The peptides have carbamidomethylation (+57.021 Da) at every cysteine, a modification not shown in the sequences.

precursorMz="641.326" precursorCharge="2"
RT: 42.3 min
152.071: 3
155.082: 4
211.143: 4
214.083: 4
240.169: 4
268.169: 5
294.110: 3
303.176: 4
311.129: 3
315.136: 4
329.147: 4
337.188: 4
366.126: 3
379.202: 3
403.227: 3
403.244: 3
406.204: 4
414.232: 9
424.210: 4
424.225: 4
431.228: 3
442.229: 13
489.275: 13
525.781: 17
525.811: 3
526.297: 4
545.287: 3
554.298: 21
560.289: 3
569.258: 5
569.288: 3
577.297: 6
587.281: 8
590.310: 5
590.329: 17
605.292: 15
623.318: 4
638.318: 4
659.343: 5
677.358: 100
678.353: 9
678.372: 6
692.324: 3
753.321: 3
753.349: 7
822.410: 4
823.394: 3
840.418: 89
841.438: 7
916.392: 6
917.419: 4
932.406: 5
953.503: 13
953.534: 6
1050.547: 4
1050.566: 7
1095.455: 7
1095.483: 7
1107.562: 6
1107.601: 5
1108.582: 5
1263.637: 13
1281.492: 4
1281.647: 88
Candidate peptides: {"SSGPLYSTSVQR": 0.99}
PTMs: none
Calculated mass: 1280.6361 Da
Matched intensity: 73%
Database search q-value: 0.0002
Species: Fasciola hepatica
Residues whose order the peaks leave open: S9-V10, Q11-R12
What each peak is: 155.08 -> int(GP) | 211.14 -> int(PL) | 214.08 -> b3-H2O | 303.18 -> y2 | 311.13 -> b4-H2O | 329.15 -> b4 | 414.23 -> a5 | 424.23 -> b5-H2O | 431.23 -> int(GPLY) | 442.23 -> b5 | 489.28 -> y4 | 525.78 -> y9++ | 545.29 -> y10-H2O++ | 554.30 -> y10++ | 577.30 -> a6 | 587.28 -> b6-H2O | 590.33 -> y5 | 605.29 -> b6 | 659.34 -> y6-H2O | 677.36 -> y6 | 692.32 -> b7 | 822.41 -> y7-H2O | 823.39 -> y7-NH3 | 840.42 -> y7 | 953.50 -> y8 | 1050.57 -> y9 | 1107.56 -> y10 | 1281.65 -> p

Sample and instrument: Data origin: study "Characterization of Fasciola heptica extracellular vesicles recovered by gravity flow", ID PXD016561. The biological source of the sample is Fasciola hepatica. Sample details: material: extracellular vesicles from excretory-secretory products; time: adult stage, 5 h culture; extract: gravity flow dialysis isolation. The protein sample was treated with trypsin for digestion.